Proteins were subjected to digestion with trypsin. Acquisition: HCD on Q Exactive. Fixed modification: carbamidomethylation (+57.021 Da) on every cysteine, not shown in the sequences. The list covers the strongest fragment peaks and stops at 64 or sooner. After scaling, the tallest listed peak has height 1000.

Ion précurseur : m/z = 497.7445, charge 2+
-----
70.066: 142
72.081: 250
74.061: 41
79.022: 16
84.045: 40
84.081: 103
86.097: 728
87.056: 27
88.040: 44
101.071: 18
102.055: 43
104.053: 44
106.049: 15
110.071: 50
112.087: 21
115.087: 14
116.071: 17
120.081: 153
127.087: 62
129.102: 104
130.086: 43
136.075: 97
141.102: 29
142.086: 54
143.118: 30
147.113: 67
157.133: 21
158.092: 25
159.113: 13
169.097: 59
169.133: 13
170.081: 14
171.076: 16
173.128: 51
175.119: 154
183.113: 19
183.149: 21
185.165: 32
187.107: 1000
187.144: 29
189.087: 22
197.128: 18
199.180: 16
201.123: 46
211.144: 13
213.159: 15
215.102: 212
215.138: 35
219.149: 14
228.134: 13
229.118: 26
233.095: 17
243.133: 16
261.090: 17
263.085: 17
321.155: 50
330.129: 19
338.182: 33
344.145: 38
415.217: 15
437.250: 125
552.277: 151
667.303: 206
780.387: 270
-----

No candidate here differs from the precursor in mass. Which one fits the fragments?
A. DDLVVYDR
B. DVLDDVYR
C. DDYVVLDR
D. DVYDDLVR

Candidate B: DVLDDVYR.

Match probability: 99%
What each peak is: immonium V 72.08; immonium L/I 86.10; a1 88.04; immonium R-NH3 112.09; immonium Y 136.08; y1-NH3 158.09; y1 175.12; int VL-CO 185.17; a2 187.11; int LD-CO 201.12; int VL 213.16; b2 215.10; int LD 229.12; y2-NH3 321.16; int DDV 330.13; y2 338.18; int LDD 344.15; y3 437.25; y4 552.28; y5 667.30; y6 780.39